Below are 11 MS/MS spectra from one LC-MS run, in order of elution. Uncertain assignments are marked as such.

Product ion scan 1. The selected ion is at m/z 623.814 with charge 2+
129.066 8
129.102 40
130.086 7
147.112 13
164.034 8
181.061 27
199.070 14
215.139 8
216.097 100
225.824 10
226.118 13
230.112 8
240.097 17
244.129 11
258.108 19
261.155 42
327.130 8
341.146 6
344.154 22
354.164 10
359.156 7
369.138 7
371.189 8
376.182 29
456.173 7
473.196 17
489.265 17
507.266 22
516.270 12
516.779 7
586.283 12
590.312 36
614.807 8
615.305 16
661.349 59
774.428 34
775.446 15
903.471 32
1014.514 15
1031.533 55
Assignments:
147.112  y1
261.155  y2
376.182  y3
489.265  y4
590.312  y5
661.349  y6
774.428  y7
903.471  y8
1031.533  y9
516.270  y9(2+)
216.097  b2
344.154  b3
473.196  b4
586.283  b5
129.102  y1-H2O
130.086  y1-NH3
244.129  y2-NH3
359.156  y3-NH3
1014.514  y9-NH3
507.266  y9-H2O(2+)
199.070  b2-NH3
327.130  b3-NH3
456.173  b4-NH3
614.807  parent-H2O(2+)
615.305  parent-NH3(2+)
215.139  int. TL
230.112  int. QE-CO
240.097  int. QE-H2O
258.108  int. QE
371.189  int. QEI
Peptide call: SQQEIATLDNK (secure)
Modified residues: none; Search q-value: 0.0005; Protein: SWI/SNF-related matrix-associated actin-dependent regulator of chromatin subfamily D member 1 (SMARCD1, Q96GM5); Species: Homo sapiens; Neutral mass: 1245.613 Da

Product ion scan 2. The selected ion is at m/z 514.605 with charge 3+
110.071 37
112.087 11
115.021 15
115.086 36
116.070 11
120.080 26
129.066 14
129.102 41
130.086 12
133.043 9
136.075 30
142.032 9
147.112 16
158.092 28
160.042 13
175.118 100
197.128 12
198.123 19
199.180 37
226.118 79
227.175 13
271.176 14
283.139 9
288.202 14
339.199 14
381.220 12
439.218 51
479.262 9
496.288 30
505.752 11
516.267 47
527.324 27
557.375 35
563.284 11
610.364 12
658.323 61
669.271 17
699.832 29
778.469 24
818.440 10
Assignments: nothing assigned
Peptide call: unassigned
Neutral mass: 1540.793 Da

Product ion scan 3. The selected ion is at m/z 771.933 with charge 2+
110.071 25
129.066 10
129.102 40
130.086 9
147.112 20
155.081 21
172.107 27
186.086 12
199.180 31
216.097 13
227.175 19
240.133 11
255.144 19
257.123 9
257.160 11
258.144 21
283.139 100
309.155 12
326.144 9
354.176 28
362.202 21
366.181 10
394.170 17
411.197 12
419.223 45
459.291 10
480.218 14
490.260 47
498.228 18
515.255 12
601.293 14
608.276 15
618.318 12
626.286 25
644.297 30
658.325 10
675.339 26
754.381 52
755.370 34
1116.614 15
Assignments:
147.112  y1
459.291  y4
1116.614  y9
227.175  b2
129.102  y1-H2O
130.086  y1-NH3
199.180  a2
110.071  imm. H
Peptide call: LIAEPFYHLPSKK (favoured)
Neutral mass: 1541.851 Da

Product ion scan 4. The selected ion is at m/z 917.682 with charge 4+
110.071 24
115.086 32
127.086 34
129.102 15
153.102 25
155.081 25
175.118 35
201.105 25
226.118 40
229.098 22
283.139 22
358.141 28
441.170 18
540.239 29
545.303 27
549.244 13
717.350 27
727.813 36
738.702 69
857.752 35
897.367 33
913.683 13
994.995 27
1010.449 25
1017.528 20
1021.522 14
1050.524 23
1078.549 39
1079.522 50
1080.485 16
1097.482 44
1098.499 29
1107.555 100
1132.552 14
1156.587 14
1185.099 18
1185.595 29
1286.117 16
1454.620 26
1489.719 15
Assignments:
175.118  y1
545.303  y4
717.350  y6
1017.528  y9
1132.552  y10
1489.719  y13
994.995  y18(2+)
1107.555  y20(2+)
738.702  y20(3+)
1286.117  y23(2+)
857.752  y23(3+)
441.170  b4
540.239  b5
897.367  b9
1010.449  b10
1097.482  b11
549.244  b11(2+)
1454.620  b14
727.813  b14(2+)
201.105  int. PM-CO
226.118  int. PQ
229.098  int. PM
283.139  int. PQG
358.141  int. PME
110.071  imm. H
Peptide call: TSN(deam)HVGNGEISPMEPQGTLDITQQDTAKGDQLER (probable)
Modified residues: deamidation on N3; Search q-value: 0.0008; Protein: AT-rich interactive domain-containing protein 2 (ARID2, Q68CP9); Species: Homo sapiens; Neutral mass: 3666.699 Da

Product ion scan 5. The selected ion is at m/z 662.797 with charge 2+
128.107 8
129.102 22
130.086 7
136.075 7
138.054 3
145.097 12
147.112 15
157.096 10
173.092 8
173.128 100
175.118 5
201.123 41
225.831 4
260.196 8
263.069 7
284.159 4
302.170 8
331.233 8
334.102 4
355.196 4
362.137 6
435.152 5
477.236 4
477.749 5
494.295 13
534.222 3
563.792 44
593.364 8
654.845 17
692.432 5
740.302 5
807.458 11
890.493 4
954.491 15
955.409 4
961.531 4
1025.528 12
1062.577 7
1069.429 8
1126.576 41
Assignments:
175.118  y1
740.302  y5
1069.429  y8
157.096  b1
362.137  y5-NH3(2+)
129.102  a1
Peptide call: (carb)-LVNSQC(cam)EFER (uncertain)
Neutral mass: 1323.579 Da

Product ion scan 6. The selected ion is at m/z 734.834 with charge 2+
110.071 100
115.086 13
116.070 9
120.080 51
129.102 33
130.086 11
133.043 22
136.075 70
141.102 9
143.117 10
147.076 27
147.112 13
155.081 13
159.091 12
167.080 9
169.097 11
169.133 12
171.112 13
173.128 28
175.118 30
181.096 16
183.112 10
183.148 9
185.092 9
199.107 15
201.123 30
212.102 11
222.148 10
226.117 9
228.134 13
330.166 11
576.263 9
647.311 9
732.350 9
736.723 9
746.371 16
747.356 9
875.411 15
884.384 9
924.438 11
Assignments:
147.076  y2
576.263  b5
746.371  b7
875.411  b8
133.043  imm. C(cam)
136.075  imm. Y
Peptide call: VDPTYGLESSC(cam)IAG (favoured)
Neutral mass: 1467.653 Da

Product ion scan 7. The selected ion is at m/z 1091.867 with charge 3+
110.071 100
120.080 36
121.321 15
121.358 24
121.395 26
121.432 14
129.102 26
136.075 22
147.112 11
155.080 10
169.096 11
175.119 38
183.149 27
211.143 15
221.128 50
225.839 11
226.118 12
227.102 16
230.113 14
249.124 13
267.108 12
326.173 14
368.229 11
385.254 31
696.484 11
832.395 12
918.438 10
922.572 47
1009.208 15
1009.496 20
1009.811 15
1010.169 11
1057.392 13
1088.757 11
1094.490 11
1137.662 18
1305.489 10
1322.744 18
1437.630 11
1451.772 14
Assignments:
175.119  y1
385.254  y3
696.484  y6
922.572  y8
1137.662  y10
1322.744  y12
1451.772  y13
249.124  b2
368.229  y3-NH3
221.128  a2
169.096  int. PA
183.149  int. PL-CO
211.143  int. PL
226.118  int. QP
227.102  int. PE
267.108  int. HE
326.173  int. PEV
110.071  imm. H
120.080  imm. F
Peptide call: TFPLC(cam)FDDH(cam)DPAVIHENASQPEVLVPIR (outside chance); alternatively TFPLC(cam)FDDHDPAVIH(cam)ENASQPEVLVPIR (outside chance)
Neutral mass: 3272.579 Da

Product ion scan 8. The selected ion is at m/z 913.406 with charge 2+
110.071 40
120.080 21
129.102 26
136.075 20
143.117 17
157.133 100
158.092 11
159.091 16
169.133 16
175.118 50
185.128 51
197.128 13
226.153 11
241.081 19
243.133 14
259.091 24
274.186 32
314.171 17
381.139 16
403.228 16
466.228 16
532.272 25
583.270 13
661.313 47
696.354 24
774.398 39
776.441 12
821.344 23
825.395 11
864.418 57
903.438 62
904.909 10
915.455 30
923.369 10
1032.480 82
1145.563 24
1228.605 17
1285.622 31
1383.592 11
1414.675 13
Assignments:
175.118  y1
274.186  y2
403.228  y3
532.272  y4
661.313  y5
774.398  y6
903.438  y7
1032.480  y8
1145.563  y9
1383.592  y11
821.344  y13(2+)
185.128  b2
314.171  b3
923.369  b8
158.092  y1-NH3
1228.605  y10-H3PO4
1285.622  y11-H3PO4
1414.675  y12-H3PO4
583.270  b6-H3PO4
696.354  b7-H3PO4
825.395  b8-H3PO4
157.133  a2
864.418  parent-H3PO4(2+)
241.081  int. EE-H2O
243.133  int. IE
259.091  int. EE
Peptide call: AIEEGT(ph)LEEIEEEVR (secure)
Modified residues: phosphorylation on T6; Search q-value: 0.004; Protein: SWI/SNF-related matrix-associated actin-dependent regulator of chromatin subfamily A member 4 (SMARCA4, P51532); Species: Homo sapiens; Neutral mass: 1824.797 Da

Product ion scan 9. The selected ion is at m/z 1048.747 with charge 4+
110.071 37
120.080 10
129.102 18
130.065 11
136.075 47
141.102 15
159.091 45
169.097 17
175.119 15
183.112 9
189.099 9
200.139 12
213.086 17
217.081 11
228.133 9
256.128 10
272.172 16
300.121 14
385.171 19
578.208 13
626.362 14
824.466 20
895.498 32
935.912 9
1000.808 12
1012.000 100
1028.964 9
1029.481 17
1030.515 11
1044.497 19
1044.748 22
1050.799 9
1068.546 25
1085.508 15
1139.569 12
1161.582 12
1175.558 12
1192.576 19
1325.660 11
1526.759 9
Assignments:
175.119  y1
272.172  y2
626.362  y5
824.466  y7
895.498  y8
1139.569  y10
1325.660  y12
1012.000  y19(2+)
1068.546  y20(2+)
1161.582  y21(2+)
1000.808  y27(3+)
228.133  b2
1192.576  b9
935.912  b15(2+)
1028.964  b16(2+)
1085.508  b17(2+)
1175.558  b9-NH3
200.139  a2
1044.497  parent-NH3(4+)
141.102  int. PA-CO
169.097  int. PA
213.086  int. PD
217.081  int. DT
256.128  int. PAS
300.121  int. PDS
385.171  int. PASE
578.208  int. PDSYD
110.071  imm. H
136.075  imm. Y
159.091  imm. W
1044.748  parent-NH3(4+) isotope
Peptide call: QVLLHW(diox)GYYPDSYDTWIPASEIEASVEDAPTPEKPR (outside chance)
Neutral mass: 4190.959 Da

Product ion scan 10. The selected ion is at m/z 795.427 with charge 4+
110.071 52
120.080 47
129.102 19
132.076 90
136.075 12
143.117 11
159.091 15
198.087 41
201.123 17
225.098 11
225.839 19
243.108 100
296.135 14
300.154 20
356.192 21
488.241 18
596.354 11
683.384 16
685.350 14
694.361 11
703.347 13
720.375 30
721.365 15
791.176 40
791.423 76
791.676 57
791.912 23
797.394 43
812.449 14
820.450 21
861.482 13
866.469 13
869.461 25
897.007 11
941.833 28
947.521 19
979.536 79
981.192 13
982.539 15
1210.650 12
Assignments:
596.354  y5
683.384  y6
869.461  y7
982.539  y8
1210.650  y10
861.482  y15(2+)
897.007  y16(2+)
947.521  y17(2+)
820.450  y24(3+)
941.833  y27(3+)
979.536  y28(3+)
243.108  b2
356.192  b3
720.375  b6
129.102  y1-H2O
225.098  b2-H2O
703.347  b6-NH3
685.350  b14-NH3(2+)
791.176  parent-NH3(4+)
201.123  int. SL
296.135  int. SHA
300.154  int. LAD
110.071  imm. H
159.091  imm. W
791.423  parent-NH3(4+) isotope
791.676  parent-NH3(4+) 2nd isotope
Peptide call: (cam)-GQLNIHPGPGGSLTAVLADIEVIWSHAIQK (outside chance)
Neutral mass: 3177.679 Da

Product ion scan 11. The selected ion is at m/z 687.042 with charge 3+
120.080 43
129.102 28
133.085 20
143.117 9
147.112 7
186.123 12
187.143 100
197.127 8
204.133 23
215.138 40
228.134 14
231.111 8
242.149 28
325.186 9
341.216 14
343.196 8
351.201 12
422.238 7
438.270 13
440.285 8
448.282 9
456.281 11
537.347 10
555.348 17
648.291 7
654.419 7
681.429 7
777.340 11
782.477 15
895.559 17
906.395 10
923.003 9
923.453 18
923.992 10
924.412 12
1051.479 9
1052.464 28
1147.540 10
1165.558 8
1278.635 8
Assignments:
147.112  y1
204.133  y2
351.201  y3
422.238  y4
648.291  y6
1051.479  y9
923.003  y17(2+)
215.138  b2
343.196  b4
456.281  b5
555.348  b6
654.419  b7
782.477  b8
895.559  b9
129.102  y1-H2O
186.123  y2-H2O
906.395  y8-NH3
1147.540  y10-NH3
197.127  b2-H2O
325.186  b4-H2O
438.270  b5-H2O
187.143  a2
228.134  int. VQ
242.149  int. QL
341.216  int. VQL
440.285  int. LVVQ
120.080  imm. F
Peptide call: TLAGLVVQLLQFQED(-h2o)AFGK (uncertain); alternatively TLAGLVVQLLQFQE(-h2o)DAFGK (outside chance)
Neutral mass: 2058.104 Da

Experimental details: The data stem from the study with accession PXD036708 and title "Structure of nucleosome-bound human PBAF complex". Species sampled: Homo sapiens. Experimental condition: strain: Expi293F; material: purified recombinant PBAF complex bound to acetylated nucleosome; treatment: DSS cross-linking with ADP-BeF3. Proteins were subjected to digestion with trypsin. Instrument = Q Exactive; fragmentation = HCD.